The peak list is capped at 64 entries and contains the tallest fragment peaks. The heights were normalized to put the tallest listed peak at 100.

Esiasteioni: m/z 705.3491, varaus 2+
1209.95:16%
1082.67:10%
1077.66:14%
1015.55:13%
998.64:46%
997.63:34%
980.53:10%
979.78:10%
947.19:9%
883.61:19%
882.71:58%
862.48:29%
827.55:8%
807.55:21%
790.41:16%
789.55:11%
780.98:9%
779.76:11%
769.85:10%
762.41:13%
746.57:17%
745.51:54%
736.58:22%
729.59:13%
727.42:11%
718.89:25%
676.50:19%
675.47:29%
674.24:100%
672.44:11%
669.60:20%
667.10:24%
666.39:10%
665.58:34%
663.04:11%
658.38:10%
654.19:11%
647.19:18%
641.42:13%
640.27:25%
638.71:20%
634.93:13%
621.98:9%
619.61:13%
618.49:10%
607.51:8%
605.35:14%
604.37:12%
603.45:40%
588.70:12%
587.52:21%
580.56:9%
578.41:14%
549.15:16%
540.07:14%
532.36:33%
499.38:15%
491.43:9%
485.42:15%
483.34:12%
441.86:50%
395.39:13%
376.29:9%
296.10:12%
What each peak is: y4 532.36; y5 603.45; y7 745.51; y8 882.71; y8(2+) 441.86; y9 997.63; y10(2+) 549.15; b6 665.58; b7 736.58; b8 807.55; b10 1015.55; y9-NH3 980.53; b8-H2O 789.55; b4-H2O or y3 395.39; y5+i 604.37; b6+i 666.39; y7+i 746.57; y8+i 883.61
Potential peptides:
- EALVDHAAAHGYR (confidence 99%)
Precursor mass error: -0.8 ppm; Intensity explained: 38%; Backbone bonds with an ion: 8 of 12; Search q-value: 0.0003; Protein's organism: Haloferax volcanii; Measured neutral mass: 1408.684 Da; Residues whose order the peaks leave open: E1-L3, G11-R13

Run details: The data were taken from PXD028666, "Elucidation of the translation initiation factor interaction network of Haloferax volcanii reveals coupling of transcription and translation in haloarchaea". Sample: Haloferax volcanii. Recorded for this sample: material: cytoplasmic extract, nickel affinity eluate; extract: His6-tag co-affinity isolation, tryptic digest. Enzyme used for proteolysis: trypsin. Recorded with CID fragmentation (instrument: LTQ Orbitrap Velos). Fragment m/z values are accurate only to about 0.5.